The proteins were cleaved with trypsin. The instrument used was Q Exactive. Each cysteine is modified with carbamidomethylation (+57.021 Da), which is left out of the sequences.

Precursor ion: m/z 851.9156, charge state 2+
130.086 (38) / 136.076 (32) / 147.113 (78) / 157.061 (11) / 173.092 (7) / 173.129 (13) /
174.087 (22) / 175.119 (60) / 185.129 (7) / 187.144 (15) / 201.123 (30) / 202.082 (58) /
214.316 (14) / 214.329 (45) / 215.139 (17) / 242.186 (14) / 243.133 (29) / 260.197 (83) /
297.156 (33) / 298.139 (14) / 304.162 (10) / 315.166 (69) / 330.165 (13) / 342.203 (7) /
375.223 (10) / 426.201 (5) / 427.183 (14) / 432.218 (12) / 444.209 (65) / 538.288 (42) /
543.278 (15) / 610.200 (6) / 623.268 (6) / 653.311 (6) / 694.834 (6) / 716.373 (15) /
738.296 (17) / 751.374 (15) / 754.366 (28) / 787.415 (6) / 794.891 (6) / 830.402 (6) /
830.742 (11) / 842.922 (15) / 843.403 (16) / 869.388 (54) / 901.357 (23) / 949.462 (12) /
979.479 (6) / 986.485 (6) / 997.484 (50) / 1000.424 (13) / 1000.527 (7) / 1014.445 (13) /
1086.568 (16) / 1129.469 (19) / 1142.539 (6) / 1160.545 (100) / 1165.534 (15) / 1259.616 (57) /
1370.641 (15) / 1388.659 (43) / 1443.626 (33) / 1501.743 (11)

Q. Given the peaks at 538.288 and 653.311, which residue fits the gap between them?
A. The two peaks differ by 115.023; this matches aspartate (D), residue mass 115.027.

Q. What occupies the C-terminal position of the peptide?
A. The residue is lysine (K).

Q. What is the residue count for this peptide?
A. Number of residues: 14.

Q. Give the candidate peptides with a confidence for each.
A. NSLEVYKDTDYDLK (99%)

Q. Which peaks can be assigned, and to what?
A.
y1	147.11
y2	260.20
y3	375.22
y4	538.29
y5	653.31
y6	754.37
y7	869.39
y8	997.48
y9	1160.55
y10	1259.62
y11	1388.66
y11++	694.83
y12	1501.74
y12++	751.37
y13++	794.89
b2	202.08
b3	315.17
b4	444.21
b5	543.28
b8	949.46
b10	1165.53
b12	1443.63
y1-NH3	130.09
y2-H2O	242.19
y8-H2O	979.48
y9-H2O	1142.54
y11-H2O	1370.64
b3-H2O	297.16
b3-NH3	298.14
b4-H2O	426.20
b4-NH3	427.18
a2	174.09
prec-NH3++	843.40
int(SL-CO)	173.13
int(SL)	201.12
int(LE-CO)	215.14
int(LE)	243.13
int(SLE)	330.17
int(LEV)	342.20
immonium Y	136.08

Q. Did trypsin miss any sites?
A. 1, on the C-terminal side of K7.